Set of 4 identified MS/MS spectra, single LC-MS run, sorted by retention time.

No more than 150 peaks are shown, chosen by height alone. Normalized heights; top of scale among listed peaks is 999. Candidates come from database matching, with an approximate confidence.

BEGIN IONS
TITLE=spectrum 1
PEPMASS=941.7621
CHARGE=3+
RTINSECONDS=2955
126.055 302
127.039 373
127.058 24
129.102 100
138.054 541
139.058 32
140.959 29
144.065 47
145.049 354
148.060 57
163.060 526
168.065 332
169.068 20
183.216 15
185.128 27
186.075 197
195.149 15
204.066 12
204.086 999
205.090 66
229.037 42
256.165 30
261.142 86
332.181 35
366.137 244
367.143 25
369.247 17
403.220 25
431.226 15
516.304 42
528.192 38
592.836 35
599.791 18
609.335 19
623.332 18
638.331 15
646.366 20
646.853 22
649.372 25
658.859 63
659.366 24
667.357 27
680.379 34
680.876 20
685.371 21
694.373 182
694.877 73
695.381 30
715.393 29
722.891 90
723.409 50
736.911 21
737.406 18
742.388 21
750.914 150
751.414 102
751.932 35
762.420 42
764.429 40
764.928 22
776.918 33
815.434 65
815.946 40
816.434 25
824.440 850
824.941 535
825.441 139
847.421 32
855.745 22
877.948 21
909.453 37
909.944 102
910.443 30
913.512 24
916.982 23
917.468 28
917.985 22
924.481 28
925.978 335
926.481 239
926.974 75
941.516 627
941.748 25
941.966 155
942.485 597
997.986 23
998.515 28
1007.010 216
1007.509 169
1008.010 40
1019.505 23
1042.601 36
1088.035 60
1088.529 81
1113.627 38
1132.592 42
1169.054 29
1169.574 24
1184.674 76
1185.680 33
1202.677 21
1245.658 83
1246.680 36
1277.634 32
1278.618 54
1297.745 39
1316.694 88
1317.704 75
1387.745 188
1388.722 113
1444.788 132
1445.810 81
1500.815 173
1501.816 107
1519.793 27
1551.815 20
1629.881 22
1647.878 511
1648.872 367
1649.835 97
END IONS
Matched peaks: 138.054 HexNAc fragment, 139.058 HexNAc fragment 13C, 144.065 HexNAc fragment, 148.060 y_1, 168.065 HexNAc-2H2O, 169.068 HexNAc-2H2O 13C, 185.128 int LA, 186.075 HexNAc-H2O, 204.086 HexNAc, 205.090 HexNAc 13C, 256.165 int LAA, 261.142 y_2, 332.181 y_3, 366.137 HexHexNAc, 367.143 HexHexNAc 13C, 369.247 int ILAA, 403.220 y_4, 431.226 b_4, 516.304 y_5, 528.192 Hex2HexNAc, 592.836 b_11++, 649.372 b_12++, 658.859 y_12++, 659.366 y_12++ 13C, 722.891 Y0++, 824.440 Y1++, 824.941 Y1++ 13C, 825.441 Y1++ 13C2, 925.978 Y2++, 926.481 Y2++ 13C, 926.974 Y2++ 13C2, 1007.010 Y3++, 1007.509 Y3++ 13C, 1008.010 Y3++ 13C2, 1042.601 b_9, 1088.035 Y4++, 1088.529 Y4++ 13C, 1113.627 b_10, 1169.054 Y5++, 1184.674 b_11, 1185.680 b_11 13C, 1202.677 y_11, 1297.745 b_12, 1316.694 y_12, 1317.704 y_12 13C, 1444.788 Y0, 1647.878 Y1, 1648.872 Y1 13C
Candidate: KN(HexNAc2Hex6)STKQEILAALE
Reliability: fairly confident
Elemental formula: C114H195N19O62
Precursor mass error: -1.6 ppm
Source protein: Prosaposin (PSAP, P07602)
Measured neutral mass: 2822.264 Da

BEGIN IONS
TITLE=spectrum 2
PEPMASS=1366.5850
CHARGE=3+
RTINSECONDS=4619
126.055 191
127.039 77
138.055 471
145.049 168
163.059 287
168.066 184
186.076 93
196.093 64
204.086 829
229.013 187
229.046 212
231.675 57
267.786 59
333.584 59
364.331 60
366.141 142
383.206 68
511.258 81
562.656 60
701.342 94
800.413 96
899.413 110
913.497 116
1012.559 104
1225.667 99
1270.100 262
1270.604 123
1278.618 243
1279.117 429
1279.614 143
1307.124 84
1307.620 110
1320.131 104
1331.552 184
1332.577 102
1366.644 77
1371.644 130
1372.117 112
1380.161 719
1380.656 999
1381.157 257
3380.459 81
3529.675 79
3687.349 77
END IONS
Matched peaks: 138.055 HexNAc fragment, 168.066 HexNAc-2H2O, 186.076 HexNAc-H2O, 204.086 HexNAc, 366.141 HexHexNAc, 383.206 y_3, 511.258 y_4, 701.342 b_6, 800.413 b_7, 899.413 y_7, 913.497 b_8, 1012.559 b_9, 1225.667 b_11, 1278.618 Y0++, 1279.117 Y0++ 13C, 1279.614 Y0++ 13C2, 1331.552 y_11, 1380.161 Y1++, 1380.656 Y1++ 13C, 1381.157 Y1++ 13C2
Candidate: KTENLDVIVN(HexNAc2Hex7)VSDTESWDQHVQ as its M+1 isotope
Reliability: fairly confident
Elemental formula: C167H266N32O86
Source protein: Sodium/potassium-transporting ATPase subunit beta-2 (ATP1B2, P14415)
Measured neutral mass: 4096.733 Da (M+1 peak)

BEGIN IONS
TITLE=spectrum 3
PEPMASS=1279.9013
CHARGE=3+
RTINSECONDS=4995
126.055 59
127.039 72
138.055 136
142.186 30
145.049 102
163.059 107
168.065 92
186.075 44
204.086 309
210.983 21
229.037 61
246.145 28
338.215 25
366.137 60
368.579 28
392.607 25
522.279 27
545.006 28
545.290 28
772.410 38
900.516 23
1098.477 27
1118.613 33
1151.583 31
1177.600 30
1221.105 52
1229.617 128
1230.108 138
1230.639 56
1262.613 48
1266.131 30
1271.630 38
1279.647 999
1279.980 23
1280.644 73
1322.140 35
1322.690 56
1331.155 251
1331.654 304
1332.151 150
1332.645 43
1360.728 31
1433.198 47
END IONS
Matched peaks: 138.055 HexNAc fragment, 168.065 HexNAc-2H2O, 186.075 HexNAc-H2O, 204.086 HexNAc, 246.145 y_2, 366.137 HexHexNAc, 545.290 b_5, 772.410 b_7, 900.516 b_8, 1098.477 y_10, 1118.613 b_10, 1229.617 Y0++, 1230.108 Y0++ 13C, 1230.639 b_11-NH3, 1331.155 Y1++, 1331.654 Y1++ 13C, 1332.151 Y1++ 13C2, 1332.645 Y1++ 13C3, 1360.728 b_12
Candidate: KTLSDVQKFAEIN(HexNAc2Hex6)GSALC(cam)SYNL as its M+1 isotope
Reliability: fairly confident
Elemental formula: C159H258N30O76S
Source protein: Choline transporter-like protein 1 (SLC44A1, Q8WWI5)
Measured neutral mass: 3836.682 Da (M+1 peak)

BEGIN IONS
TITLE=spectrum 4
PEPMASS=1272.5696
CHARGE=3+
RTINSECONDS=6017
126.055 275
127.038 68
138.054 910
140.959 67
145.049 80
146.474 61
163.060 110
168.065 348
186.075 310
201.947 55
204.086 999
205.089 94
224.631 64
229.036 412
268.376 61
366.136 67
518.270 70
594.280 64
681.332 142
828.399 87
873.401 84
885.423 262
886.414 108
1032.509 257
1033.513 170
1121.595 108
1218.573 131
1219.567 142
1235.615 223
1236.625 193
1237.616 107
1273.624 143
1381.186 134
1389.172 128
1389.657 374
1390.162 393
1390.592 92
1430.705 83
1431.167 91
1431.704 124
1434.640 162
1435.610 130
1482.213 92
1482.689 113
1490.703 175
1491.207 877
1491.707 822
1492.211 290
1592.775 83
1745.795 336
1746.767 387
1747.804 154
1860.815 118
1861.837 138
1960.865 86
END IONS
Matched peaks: 138.054 HexNAc fragment, 168.065 HexNAc-2H2O, 186.075 HexNAc-H2O, 204.086 HexNAc, 205.089 HexNAc 13C, 366.136 HexHexNAc, 518.270 y_5, 681.332 y_6, 828.399 y_7, 873.401 y_15++, 885.423 y_8, 1218.573 y_10, 1219.567 y_10 13C, 1389.172 Y0++, 1430.705 b_13, 1431.704 b_13 13C, 1434.640 y_12, 1490.703 Y1++, 1745.795 y_15, 1860.815 y_16
Candidate: KFLNDSIVDPVDSEWFGFYRSGQA plus an N-glycan near 1038 Da; its composition is open
Reliability: fairly confident
Measured neutral mass: 3814.687 Da

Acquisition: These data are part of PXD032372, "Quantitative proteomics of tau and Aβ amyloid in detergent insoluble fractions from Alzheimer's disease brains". Organism of origin: Homo sapiens. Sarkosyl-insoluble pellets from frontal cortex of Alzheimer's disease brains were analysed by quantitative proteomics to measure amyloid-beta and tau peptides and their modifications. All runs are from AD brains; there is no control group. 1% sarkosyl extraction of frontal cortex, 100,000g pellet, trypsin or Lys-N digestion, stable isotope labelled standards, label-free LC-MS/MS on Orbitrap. Enzyme: Lys-N. The measurements used Orbitrap Eclipse as the mass spectrometer and HCD for fragmentation.